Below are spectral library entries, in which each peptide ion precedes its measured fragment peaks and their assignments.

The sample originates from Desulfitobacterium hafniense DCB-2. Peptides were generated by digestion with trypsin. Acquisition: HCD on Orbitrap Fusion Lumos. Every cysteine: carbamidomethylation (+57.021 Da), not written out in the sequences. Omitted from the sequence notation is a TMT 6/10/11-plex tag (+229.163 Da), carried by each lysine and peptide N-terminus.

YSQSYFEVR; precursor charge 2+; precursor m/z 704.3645
	'116.071' '106'
	'120.082' '344' Imm-F
	'136.077' '397' Imm-Y
	'142.098' '98'
	'158.093' '178' y1-17
	'175.120' '620' y1
	'178.250' '545'
	'178.256' '355'
	'188.161' '102'
	'216.099' '86' int. SQ
	'221.105' '101'
	'230.172' '744' cleaved tag
	'257.162' '180' y2-17
	'274.189' '999' y2
	'277.120' '148' int. FE
	'285.121' '105'
	'365.241' '176' a1
	'368.195' '86'
	'393.236' '138' b1
	'403.049' '96'
	'480.270' '160' b2
	'550.300' '95' y4
	'608.329' '203' b3
	'677.350' '195' b4-18
	'695.361' '516' b4
	'791.078' '88'
	'830.432' '203' a5
	'858.424' '591' b5
	'912.578' '97'
	'977.502' '121' a6
	'1005.493' '294' b6
	'1015.490' '386' y8
	'1106.545' '151' a7
	'1134.538' '297' b7
	'1178.555' '263'
	'1233.582' '102'
	'1235.570' '119'
	'1249.592' '417'
	'1250.591' '542'
	'1252.601' '585'
How sure: confident

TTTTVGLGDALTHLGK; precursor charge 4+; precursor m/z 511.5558
	'110.072' '163' Imm-H
	'143.119' '232' int. GL-28
	'171.114' '65' int. GL
	'223.157' '71' int. HL-28
	'230.172' '109' cleaved tag
	'239.116' '145' int. TH
	'244.095' '140' int. GDA
	'251.152' '83' int. HL
	'299.677' '107'
	'331.221' '75' b1
	'342.227' '260' y4^2
	'352.201' '92' int. LTH
	'376.280' '86' y1
	'392.751' '136' y5^2
	'432.271' '145' b2
	'433.302' '999' y2
	'484.813' '105' y7^2
	'489.293' '74'
	'505.324' '62' a3
	'515.309' '244' b3-18
	'533.319' '323' b3
	'542.327' '57' y8^2
	'546.387' '822' y3
	'570.838' '298' y9^2
	'572.330' '73'
	'590.341' '181'
	'595.288' '65'
	'598.347' '58'
	'606.372' '168' a4
	'616.357' '584' b4-18
	'634.367' '864' b4
	'655.891' '190' y11^2
	'683.447' '463' y4
	'705.440' '73' a5
	'708.373' '72'
	'715.426' '54' b5-18
	'733.437' '150' b5
	'784.495' '368' y5
	'790.458' '552' b6
	'897.580' '56' y6
How sure: confident

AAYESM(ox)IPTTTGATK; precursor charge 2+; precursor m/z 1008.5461
	'173.150' '65'
	'178.252' '131'
	'186.154' '58'
	'230.171' '808' cleaved tag
	'273.214' '211' a1
	'282.147' '53'
	'301.209' '438' b1
	'344.252' '196' a2
	'372.247' '559' b2
	'376.278' '328' y1
	'477.327' '308' y2
	'507.316' '287' a3
	'535.311' '398' b3
	'548.364' '136' y3
	'578.353' '86'
	'605.386' '321' y4
	'636.359' '164' a4
	'664.354' '519' b4
	'706.434' '242' y5
	'723.391' '168' a5
	'733.376' '98' b5-18
	'751.387' '773' b5
	'806.430' '120'
	'807.482' '252' y6
	'816.414' '140'
	'834.424' '738' b6-64
	'893.498' '134'
	'898.423' '182' b6
	'908.530' '78' y7
	'919.514' '142'
	'947.509' '320' b7-64
	'961.556' '120'
	'976.546' '181' parent-64^2
	'987.572' '115' y8-18
	'1003.567' '86'
	'1005.583' '999' y8
	'1011.508' '53' b7
	'1118.668' '105' y9
	'1175.689' '69'
	'1288.735' '75' y11-64
How sure: confident

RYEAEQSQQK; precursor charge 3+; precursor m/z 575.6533
	'101.071' '244' Imm-Q
	'230.172' '628' cleaved tag
	'325.697' '212'
	'339.695' '339' b3^2
	'361.216' '144'
	'376.278' '959' y1
	'425.738' '488'
	'439.735' '582' b5^2
	'448.249' '183'
	'487.311' '388' y2-17
	'489.767' '389'
	'503.765' '418' b6^2
	'504.338' '877' y2
	'532.312' '171' b2-17
	'533.283' '159'
	'547.282' '199' b7^2
	'555.795' '177'
	'564.308' '173'
	'569.981' '387' parent-17^3
	'570.312' '999'
	'597.313' '154'
	'597.814' '185'
	'611.311' '184' b8^2
	'615.371' '430' y3-17
	'632.397' '381' y3
	'661.355' '454' b3-17
	'675.840' '178'
	'678.382' '199' b3
	'719.430' '563' y4
	'732.393' '461' b4-17
	'775.901' '299'
	'783.913' '138'
	'784.413' '578'
	'786.417' '293'
	'850.468' '260' a5
	'861.436' '353' b5-17
	'878.463' '479' b5
	'1006.522' '207' b6
	'1065.559' '151' a7
	'1093.556' '131' b7
How sure: confident

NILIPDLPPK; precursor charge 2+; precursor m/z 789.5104
	'116.071' '24'
	'136.076' '23'
	'178.249' '124'
	'178.256' '176'
	'186.154' '20'
	'197.129' '27'
	'213.088' '55' int. PD
	'230.171' '232' cleaved tag
	'230.178' '20'
	'316.220' '34' a1
	'326.173' '34' int. IPD
	'343.256' '20'
	'344.215' '239' b1
	'360.235' '25'
	'376.278' '232' y1
	'416.265' '24'
	'429.305' '142' a2
	'438.796' '20'
	'456.316' '23'
	'457.300' '340' b2
	'472.318' '25'
	'473.331' '162' y2
	'536.541' '20'
	'542.389' '31' a3
	'570.384' '999' b3
	'600.333' '21'
	'655.474' '31' a4
	'683.469' '394' b4
	'757.493' '21'
	'776.250' '19'
	'782.386' '23'
	'810.224' '21'
	'877.544' '20' b6-18
	'895.549' '308' b6
	'910.547' '21'
	'1008.633' '66' b7
	'1050.592' '20'
	'1135.735' '20'
	'1169.477' '20'
	'1495.610' '21'
How sure: confident

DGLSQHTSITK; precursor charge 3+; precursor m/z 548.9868
	'110.072' '925' Imm-H
	'116.071' '105'
	'133.044' '84'
	'136.076' '100'
	'146.082' '86'
	'173.129' '87'
	'175.120' '121'
	'178.250' '275'
	'178.257' '126'
	'207.125' '81'
	'221.104' '83'
	'230.172' '746' cleaved tag
	'238.120' '307'
	'264.136' '126'
	'299.654' '117'
	'339.236' '152'
	'343.257' '85'
	'357.168' '628'
	'359.215' '92'
	'367.232' '175'
	'376.278' '583' y1
	'436.254' '81'
	'473.332' '97'
	'477.328' '193' y2
	'489.364' '116'
	'496.275' '160'
	'515.307' '152' b3
	'543.317' '83' parent-17^3
	'598.302' '101'
	'602.339' '141' b4
	'602.448' '118'
	'609.360' '150'
	'619.366' '106'
	'677.444' '288' y4
	'683.395' '118'
	'713.329' '999'
	'730.399' '254' b5
	'778.493' '129' y5
	'939.588' '208'
	'942.597' '87'
How sure: confident